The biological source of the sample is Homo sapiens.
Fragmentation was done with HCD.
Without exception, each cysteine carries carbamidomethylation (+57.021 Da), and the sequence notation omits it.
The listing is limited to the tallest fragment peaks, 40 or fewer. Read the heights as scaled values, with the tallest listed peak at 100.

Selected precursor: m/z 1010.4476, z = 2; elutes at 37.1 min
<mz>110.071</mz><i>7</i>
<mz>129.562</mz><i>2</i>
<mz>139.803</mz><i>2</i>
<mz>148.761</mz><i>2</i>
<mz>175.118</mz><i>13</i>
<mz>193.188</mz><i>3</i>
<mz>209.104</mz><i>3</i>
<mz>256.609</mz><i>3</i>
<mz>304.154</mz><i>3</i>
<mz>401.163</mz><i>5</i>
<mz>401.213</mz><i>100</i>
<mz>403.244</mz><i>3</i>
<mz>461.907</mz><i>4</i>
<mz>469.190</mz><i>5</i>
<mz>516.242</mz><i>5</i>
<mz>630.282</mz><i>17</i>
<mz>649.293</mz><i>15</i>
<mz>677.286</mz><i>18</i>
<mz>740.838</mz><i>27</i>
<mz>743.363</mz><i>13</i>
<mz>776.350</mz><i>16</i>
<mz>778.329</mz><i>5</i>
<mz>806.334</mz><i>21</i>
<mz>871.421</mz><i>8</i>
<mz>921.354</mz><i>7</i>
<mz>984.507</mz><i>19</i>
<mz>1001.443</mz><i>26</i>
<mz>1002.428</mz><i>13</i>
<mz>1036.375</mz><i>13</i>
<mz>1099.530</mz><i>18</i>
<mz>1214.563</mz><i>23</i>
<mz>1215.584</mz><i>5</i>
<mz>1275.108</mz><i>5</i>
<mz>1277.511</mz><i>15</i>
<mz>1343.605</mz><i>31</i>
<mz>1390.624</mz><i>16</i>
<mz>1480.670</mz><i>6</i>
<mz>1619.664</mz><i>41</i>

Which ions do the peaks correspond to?
imm(H) at 110.071 | y1+ at 175.118 | int(AH) at 209.104 | y3+ at 401.213 | b4+ at 469.190 | y4+ at 516.242 | y5+ at 630.282 | a6+ at 649.293 | b6+ at 677.286 | y12++ at 740.838 | y6+ at 743.363 | y13++ at 776.350 | a7+ at 778.329 | b7+ at 806.334 | y7+ at 871.421 | b8+ at 921.354 | y8+ at 984.507 | precursor-H2O++ at 1001.443 | b9+ at 1036.375 | y9+ at 1099.530 | y10+ at 1214.563 | b11+ at 1277.511 | y11+ at 1343.605 | b12+ at 1390.624 | y12+ at 1480.670 | b14+ at 1619.664

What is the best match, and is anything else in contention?
1. [Gln->pyro-Glu]-QELDAHEDDLQINDPER: 99%

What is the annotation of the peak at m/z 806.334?
The peak at m/z 806.334 is the ion b7+, which here means the first 7 residues (QELDAHE), charge 1+.

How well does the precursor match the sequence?
The calculated m/z is 1010.4481, so the error is -0.5 ppm.